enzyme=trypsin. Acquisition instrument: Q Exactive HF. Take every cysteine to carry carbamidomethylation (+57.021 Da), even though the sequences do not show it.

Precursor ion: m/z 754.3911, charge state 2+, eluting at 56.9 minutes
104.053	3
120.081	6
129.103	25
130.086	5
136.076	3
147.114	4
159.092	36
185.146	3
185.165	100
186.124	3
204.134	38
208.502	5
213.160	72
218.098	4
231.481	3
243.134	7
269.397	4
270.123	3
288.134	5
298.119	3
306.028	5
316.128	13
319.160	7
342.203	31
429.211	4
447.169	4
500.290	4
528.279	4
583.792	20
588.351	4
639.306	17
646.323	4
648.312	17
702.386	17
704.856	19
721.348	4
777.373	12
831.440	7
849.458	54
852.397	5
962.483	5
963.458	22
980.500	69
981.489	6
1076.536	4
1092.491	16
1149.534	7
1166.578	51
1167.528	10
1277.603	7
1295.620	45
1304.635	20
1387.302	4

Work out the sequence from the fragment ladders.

Precursor m/z = 754.3911, charge = 2+, neutral mass = 1506.768 Da.

The y series goes from the C-terminus, and its starting value is water plus a proton (19.018):
y1 147.114: +128.096 = K
y2 204.134: +57.020 = G
y3 319.160: +115.026 = D
y5 588.351: +269.191 = perhaps L/I + R (order unknown)
y6 702.386: +114.035 = N
y7 849.458: +147.072 = F
y8 980.500: +131.042 = M
y9 1166.578: +186.078 = W
y10 1295.620: +129.042 = E
From: last y ion; to: whole peptide (MH+); difference: 212.15 = perhaps L/I + V (order unknown)

b ions read from the N-terminal end; the starting point is a proton (1.007):
b2 213.160: +212.153 = perhaps L/I + V (order unknown)
b3 342.203: +129.043 = E
b4 528.279: +186.076 = W
b ion 1076.536: +548.257 = a gap (residues unknown)
b ion 1304.635: +228.099 = perhaps D + L/I, or E + V, or M + P, or N + N (order unknown)
Final b -> MH+ less water: 185.13 = perhaps G + K (order unknown)

b 1076.536 plus y 588.351 differs from the neutral mass plus two protons by 156.10 = R
b 1076.536 plus y 319.160 differs from the neutral mass plus two protons by 113.09 = L/I

Reading, N- to C-terminus: [212.153 Da]EWMFNRLDGK (unresolved stretches are given as masses). L = Leu or Ile.

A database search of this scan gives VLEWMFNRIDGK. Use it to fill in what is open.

212.153 = VL (calculated 212.152)
The peptide's calculated mass is 1506.765 Da.

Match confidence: 99%
Assigned peaks:
104.053 → imm M
120.081 → imm F
129.103 → y1-18
130.086 → y1-17
147.114 → y1
159.092 → imm W
185.165 → a2
186.124 → y2-18
204.134 → y2
213.160 → b2
243.134 → int LE
288.134 → int EW-28
298.119 → int EW-18
316.128 → int EW
319.160 → y3
342.203 → b3
429.211 → int LEW
447.169 → int EWM
500.290 → a4
528.279 → b4
583.792 → y9^2
588.351 → y5
639.306 → y10-18^2
648.312 → y10^2
702.386 → y6
704.856 → y11^2
831.440 → y7-18
849.458 → y7
962.483 → y8-18
980.500 → y8
1076.536 → b8
1166.578 → y9
1277.603 → y10-18
1295.620 → y10
1304.635 → b10